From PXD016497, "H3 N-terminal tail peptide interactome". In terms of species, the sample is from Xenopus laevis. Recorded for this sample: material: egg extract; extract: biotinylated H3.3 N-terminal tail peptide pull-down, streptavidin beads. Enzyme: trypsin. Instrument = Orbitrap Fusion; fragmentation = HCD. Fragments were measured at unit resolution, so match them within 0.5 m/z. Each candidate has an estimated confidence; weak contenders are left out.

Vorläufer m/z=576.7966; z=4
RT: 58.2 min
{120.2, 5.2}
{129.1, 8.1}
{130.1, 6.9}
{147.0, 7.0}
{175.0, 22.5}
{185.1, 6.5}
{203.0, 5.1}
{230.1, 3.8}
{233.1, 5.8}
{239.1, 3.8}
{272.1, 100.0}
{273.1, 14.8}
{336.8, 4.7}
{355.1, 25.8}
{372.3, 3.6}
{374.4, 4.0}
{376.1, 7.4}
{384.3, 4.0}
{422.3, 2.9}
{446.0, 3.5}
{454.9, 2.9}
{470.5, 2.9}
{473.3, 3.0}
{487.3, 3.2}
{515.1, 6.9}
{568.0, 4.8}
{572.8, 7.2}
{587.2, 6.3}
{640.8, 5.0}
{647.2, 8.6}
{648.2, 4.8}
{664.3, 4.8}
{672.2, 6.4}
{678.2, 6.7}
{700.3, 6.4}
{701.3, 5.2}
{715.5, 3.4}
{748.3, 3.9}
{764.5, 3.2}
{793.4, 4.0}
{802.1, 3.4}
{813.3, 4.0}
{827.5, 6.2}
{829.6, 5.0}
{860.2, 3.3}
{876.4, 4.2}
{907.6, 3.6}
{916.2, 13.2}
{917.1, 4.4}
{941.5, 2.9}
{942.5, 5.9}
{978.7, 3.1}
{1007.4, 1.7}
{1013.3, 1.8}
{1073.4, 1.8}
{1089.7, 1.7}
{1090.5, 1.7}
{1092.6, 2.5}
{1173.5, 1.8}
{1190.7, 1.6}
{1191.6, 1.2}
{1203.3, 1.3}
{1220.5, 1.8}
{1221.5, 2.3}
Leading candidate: DSIDRLIEFTHTKTPYDPR (99%)
Monoisotopic mass: 2303.1546 Da | Cleavages seen: 11 of 18 | Order not fixed by the main ion series: D1-S2, I3-R5, F9-H11, P15-D17
Interpreted peaks: [(175.0, "y1"), (203.0, "b2"), (272.1, "y2"), (587.2, "b5"), (647.2, "y5"), (648.2, "y5 13C"), (664.3, "b11²⁺"), (700.3, "b6"), (748.3, "y6"), (813.3, "b7"), (829.6, "b14²⁺"), (876.4, "y7"), (942.5, "b8")]